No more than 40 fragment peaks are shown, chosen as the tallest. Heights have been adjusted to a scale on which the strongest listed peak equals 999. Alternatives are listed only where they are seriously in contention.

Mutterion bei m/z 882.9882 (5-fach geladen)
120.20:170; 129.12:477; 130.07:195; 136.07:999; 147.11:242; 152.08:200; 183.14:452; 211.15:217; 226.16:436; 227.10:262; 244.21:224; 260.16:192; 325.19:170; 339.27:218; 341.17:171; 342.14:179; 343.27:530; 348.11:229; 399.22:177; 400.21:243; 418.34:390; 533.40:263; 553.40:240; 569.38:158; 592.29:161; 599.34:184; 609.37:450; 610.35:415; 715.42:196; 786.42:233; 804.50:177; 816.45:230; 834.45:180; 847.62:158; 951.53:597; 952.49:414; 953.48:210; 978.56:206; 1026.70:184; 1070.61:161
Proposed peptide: unassigned
Measured neutral mass: 4409.905 Da

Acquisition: Sample from Mus musculus. Acquired on Orbitrap Fusion Lumos. Low-resolution MS/MS; allow 0.5 m/z on fragment masses.